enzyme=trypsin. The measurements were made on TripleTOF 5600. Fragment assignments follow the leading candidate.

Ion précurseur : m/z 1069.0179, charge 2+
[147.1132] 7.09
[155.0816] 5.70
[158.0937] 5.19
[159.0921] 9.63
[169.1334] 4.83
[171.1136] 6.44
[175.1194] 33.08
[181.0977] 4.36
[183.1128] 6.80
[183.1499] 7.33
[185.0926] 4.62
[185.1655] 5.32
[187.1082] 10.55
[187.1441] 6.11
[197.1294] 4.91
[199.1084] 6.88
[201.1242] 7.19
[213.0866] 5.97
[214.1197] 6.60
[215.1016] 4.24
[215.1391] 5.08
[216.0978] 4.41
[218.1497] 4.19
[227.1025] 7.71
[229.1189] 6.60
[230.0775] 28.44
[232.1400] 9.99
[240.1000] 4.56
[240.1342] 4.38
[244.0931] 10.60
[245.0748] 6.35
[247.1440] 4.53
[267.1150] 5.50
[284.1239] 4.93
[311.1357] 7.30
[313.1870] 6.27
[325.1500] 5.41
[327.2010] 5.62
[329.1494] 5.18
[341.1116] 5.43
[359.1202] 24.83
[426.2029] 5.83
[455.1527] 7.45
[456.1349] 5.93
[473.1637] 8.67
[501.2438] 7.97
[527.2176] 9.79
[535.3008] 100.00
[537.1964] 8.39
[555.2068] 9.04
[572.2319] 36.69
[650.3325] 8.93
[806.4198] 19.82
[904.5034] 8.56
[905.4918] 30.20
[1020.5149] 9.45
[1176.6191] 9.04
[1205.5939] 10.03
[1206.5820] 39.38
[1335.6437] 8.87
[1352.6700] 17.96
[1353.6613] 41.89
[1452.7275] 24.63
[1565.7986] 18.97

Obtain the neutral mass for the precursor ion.
The calculation (m/z − 1.00728) × 2 returns 2136.021 Da.

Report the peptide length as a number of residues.
Residue count: 20.

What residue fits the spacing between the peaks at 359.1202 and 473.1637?
The gap equals 114.0435 and corresponds to asparagine (N), which has a residue mass of 114.0429.

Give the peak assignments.
175.1194	y1
535.3008	y5
650.3325	y6
806.4198	y8
905.4918	y9
1020.5149	y10
1206.5820	y12
1353.6613	y13
1452.7275	y14
1565.7986	y15
230.0775	b2
359.1202	b3
473.1637	b4
572.2319	b5
158.0937	y1-NH3
1335.6437	y13-H2O
341.1116	b3-H2O
455.1527	b4-H2O
456.1349	b4-NH3
555.2068	b5-NH3
187.1082	internal-DV-CO
214.1197	internal-NV
215.1016	internal-DV
216.0978	internal-EN-CO
244.0931	internal-EN
247.1440	internal-VF
327.2010	internal-NVL
329.1494	internal-GVN[Deamidated]G

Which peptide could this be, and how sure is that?
NDENVLVFGEDVGVN[Deamidated]GGVFR [99%]

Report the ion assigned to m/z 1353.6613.
The ion at m/z 1353.6613 is y13, corresponding to the last 13 residues (FGEDVGVNGGVFR), charge 1+.

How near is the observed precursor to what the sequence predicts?
Error +4.2 ppm vs. calculated m/z 1069.0135.

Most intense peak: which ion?
The signal at m/z 535.3008 corresponds to y5, namely the last 5 residues (GGVFR), charge 1+.